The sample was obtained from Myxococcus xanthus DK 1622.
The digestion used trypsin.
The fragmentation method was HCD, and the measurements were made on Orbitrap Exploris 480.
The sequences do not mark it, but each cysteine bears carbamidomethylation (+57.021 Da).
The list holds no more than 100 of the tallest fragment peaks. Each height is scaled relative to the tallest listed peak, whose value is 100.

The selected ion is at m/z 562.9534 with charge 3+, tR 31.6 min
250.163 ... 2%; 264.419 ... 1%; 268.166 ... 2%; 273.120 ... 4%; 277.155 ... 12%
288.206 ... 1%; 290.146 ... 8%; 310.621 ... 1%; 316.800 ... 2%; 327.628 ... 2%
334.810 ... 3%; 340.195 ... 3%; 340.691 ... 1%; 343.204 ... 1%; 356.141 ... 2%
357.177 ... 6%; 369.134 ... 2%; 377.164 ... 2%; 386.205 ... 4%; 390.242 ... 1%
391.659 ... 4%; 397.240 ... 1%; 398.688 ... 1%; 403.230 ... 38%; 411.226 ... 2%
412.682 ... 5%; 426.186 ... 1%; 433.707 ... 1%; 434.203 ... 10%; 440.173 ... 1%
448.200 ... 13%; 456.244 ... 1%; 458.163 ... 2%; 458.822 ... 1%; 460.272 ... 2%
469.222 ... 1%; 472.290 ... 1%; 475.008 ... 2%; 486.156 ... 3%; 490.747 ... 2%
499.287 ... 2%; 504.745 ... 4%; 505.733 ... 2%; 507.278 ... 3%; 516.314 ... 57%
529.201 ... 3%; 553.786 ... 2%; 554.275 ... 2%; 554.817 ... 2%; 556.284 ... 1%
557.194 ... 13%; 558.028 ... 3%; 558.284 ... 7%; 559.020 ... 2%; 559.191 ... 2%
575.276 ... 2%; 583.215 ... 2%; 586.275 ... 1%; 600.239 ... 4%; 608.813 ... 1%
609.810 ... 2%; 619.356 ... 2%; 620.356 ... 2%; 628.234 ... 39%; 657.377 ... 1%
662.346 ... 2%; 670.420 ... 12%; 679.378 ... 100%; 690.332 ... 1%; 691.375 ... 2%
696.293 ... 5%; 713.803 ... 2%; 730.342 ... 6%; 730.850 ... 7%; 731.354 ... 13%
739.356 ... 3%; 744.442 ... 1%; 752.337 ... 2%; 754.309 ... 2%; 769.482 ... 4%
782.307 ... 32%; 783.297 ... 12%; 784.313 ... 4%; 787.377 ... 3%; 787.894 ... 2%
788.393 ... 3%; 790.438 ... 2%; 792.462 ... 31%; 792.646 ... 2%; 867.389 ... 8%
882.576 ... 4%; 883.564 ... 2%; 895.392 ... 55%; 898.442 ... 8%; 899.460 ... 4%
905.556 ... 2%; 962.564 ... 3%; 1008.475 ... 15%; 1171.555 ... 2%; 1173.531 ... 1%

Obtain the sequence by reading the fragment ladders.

Converting the precursor at m/z 562.9534 (3+) to neutral mass gives 1685.838 Da.

y ladder, read from the C-terminal end, beginning with water plus a proton (19.018):
y2 290.146: +271.128 = a gap consistent with D + R
y3 403.230: +113.084 = L/I
y4 516.314: +113.084 = L/I
y5 679.378: +163.064 = Y
y6 792.462: +113.084 = L/I
y8 962.564: +170.102 = a gap consistent with A + V, or G + L/I
Remaining mass between the last y ion and MH+: 724.28 = a gap of unknown composition

Beginning at a proton (1.007), read the b ions from the N-terminus:
b ion 486.156: +485.149 = a gap of unknown composition
b ion 557.194: +71.038 = A
b ion 628.234: +71.040 = A
b ion 782.307: +154.073 = a gap consistent with G + P
b ion 895.392: +113.085 = L/I
b ion 1008.475: +113.083 = L/I

From b 628.234, y 962.564 and the neutral mass: 97.05 = P
From b 782.307, y 962.564 and the neutral mass: 57.02 = G

So far the sequence reads (485.149 Da)AAPGLLYLL(271.128 Da), with masses in place of the unread parts. L = Leu or Ile.

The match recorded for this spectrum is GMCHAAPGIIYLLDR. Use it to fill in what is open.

GMC[Carbamidomethyl]H weighs 485.152, for the gap of 485.149.
DR weighs 271.128, for the gap of 271.128.
The peptide's calculated mass is 1685.838 Da.

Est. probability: 99%
Annotation: 290.146 is y2, 403.230 is y3, 516.314 is y4, 679.378 is y5, 340.195 is y5 2+, 792.462 is y6, 962.564 is y8, 486.156 is b4, 557.194 is b5, 628.234 is b6, 782.307 is b8, 391.659 is b8 2+, 895.392 is b9, 448.200 is b9 2+, 1008.475 is b10, 504.745 is b10 2+, 586.275 is b11 2+, 273.120 is y2-NH3, 386.205 is y3-NH3, 499.287 is y4-NH3, 662.346 is y5-NH3, 458.163 is a4, 529.201 is a5, 600.239 is a6, 754.309 is a8, 268.166 is internal PGI, 277.155 is internal IY, 369.134 is internal CHA, 390.242 is internal IIY, 440.173 is internal CHAA